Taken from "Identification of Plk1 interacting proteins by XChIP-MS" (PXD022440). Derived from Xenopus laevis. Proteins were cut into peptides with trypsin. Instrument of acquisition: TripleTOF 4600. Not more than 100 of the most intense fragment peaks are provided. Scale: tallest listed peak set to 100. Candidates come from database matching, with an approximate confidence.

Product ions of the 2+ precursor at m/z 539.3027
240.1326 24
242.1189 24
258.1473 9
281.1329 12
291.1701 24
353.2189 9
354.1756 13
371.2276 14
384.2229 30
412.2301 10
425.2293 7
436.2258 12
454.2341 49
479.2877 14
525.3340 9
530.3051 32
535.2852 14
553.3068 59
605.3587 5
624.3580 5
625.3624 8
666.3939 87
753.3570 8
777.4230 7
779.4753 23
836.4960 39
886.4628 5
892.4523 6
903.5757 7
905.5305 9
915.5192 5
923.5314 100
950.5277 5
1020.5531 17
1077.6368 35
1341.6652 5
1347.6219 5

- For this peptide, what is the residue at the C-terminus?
  K = lysine.

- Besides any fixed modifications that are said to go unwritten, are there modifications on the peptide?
  No modifications to list.

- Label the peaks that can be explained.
  242.1189 -> b3; 258.1473 -> int SGL; 281.1329 -> b4-18; 291.1701 -> y3; 412.2301 -> b5; 436.2258 -> y4-18; 454.2341 -> y4; 530.3051 -> parent-18^2; 535.2852 -> y5-18; 553.3068 -> y5; 666.3939 -> y6; 779.4753 -> y7; 836.4960 -> y8; 905.5305 -> y9-18; 923.5314 -> y9

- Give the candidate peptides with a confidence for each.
  GPSGLLVYSGK
P(correct): 99%
Other contenders: n/a